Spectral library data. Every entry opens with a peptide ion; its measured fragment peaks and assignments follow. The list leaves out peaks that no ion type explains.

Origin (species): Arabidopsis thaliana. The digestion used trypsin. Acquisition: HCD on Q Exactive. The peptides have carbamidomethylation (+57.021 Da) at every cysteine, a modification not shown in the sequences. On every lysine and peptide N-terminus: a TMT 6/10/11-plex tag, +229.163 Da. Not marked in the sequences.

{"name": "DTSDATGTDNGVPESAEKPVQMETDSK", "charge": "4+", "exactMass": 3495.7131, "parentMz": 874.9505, "msms": [[230.174,100,"cleaved tag"],[287.104,21,"internal DNG"],[325.195,12,"internal PVQ"],[345.204,14,"b1"],[376.283,25,"y1"],[463.315,88,"y2"],[578.345,22,"y3"],[645.394,18,"internal SAEK"],[648.317,78,"b4"],[679.393,40,"y4"],[719.353,78,"b5"],[802.402,20,"b6-H2O"],[808.443,22,"y5"],[810.966,12,"y10++"],[820.402,56,"b6"],[871.494,52,"internal PESAEK"],[877.445,31,"b7"],[939.485,21,"y6"],[954.520,18,"y13++"],[1059.086,20,"y15-NH3++"],[1067.599,72,"y15++"],[1093.510,25,"b9"],[1094.515,28,"b9 isotope"],[1263.682,31,"y9"],[1363.667,12,"b12"]]}
Certainty: 0.99

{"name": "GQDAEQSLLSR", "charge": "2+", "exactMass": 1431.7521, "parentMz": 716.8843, "msms": [[112.088,18,"imm(R-NH3)"],[175.119,95,"y1"],[230.171,100,"cleaved tag"],[245.125,19,"y2-NH3"],[287.195,24,"b1"],[530.274,81,"b3"],[601.317,29,"b4"],[703.407,23,"y6"],[707.872,26,"parent-H2O++"],[708.388,33,"parent-NH3++"],[730.361,35,"b5"],[858.425,23,"b6"],[903.492,67,"y8"],[945.462,32,"b7"],[1040.518,20,"b8-H2O"],[1058.528,32,"b8"]]}
Certainty: 0.90

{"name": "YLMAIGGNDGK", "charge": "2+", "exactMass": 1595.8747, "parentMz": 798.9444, "msms": [[136.076,6,"imm(Y)"],[230.169,100,"cleaved tag"],[365.236,12,"a1"],[376.274,17,"y1"],[393.232,26,"b1"],[433.295,36,"y2"],[478.325,6,"a2"],[506.315,23,"b2"],[548.324,3,"y3"],[637.358,29,"b3"],[708.393,32,"b4"],[719.388,9,"y5"],[776.404,23,"y6"],[777.420,9,"y6 isotope"],[790.433,7,"parent-NH3++"],[821.474,12,"b5"],[889.485,11,"y7"],[960.523,11,"y8"],[1091.580,7,"y9"],[1092.568,6,"y9 isotope"],[1164.598,7,"b9"],[1204.642,6,"y10"]]}
Certainty: 0.99

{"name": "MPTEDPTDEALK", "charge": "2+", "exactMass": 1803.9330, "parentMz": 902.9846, "msms": [[230.173,100,"cleaved tag"],[333.221,40,"a1"],[361.215,33,"b1"],[376.280,36,"y1"],[489.362,15,"y2"],[560.407,21,"y3"],[688.369,19,"b4"],[803.393,37,"b5"],[1002.573,22,"y7"]]}
Certainty: 0.99

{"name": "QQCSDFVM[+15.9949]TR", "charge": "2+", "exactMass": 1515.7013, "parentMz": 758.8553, "msms": [[120.081,12,"imm(F)"],[158.092,8,"y1-NH3"],[175.119,14,"y1"],[230.169,30,"cleaved tag"],[259.138,14,"y2-NH3"],[276.165,8,"y2"],[358.228,18,"b1"],[486.289,10,"b2"],[605.341,23,"y5-CH4SO"],[726.855,100,"parent-CH4SO++"],[848.372,39,"b5"],[967.444,15,"a6"],[995.447,22,"b6"],[1066.519,17,"a7"],[1094.536,9,"b7"],[1095.500,8,"y9-CH4SO"]]}
Certainty: 0.99

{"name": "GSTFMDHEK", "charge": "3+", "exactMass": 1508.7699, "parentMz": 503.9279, "msms": [[110.071,100,"imm(H)"],[120.081,20,"imm(F)"],[230.168,44,"cleaved tag"],[287.189,5,"b1"],[321.689,10,"y3++"],[376.274,54,"y1"],[475.271,19,"b3"],[487.308,12,"y2-H2O"],[497.927,7,"parent-H2O+++"],[594.344,15,"a4"],[622.338,22,"b4"],[642.374,8,"y3"],[753.377,10,"b5"],[868.401,37,"b6"],[869.417,12,"b6 isotope"],[870.409,6,"b6 2nd isotope"]]}
Certainty: 0.99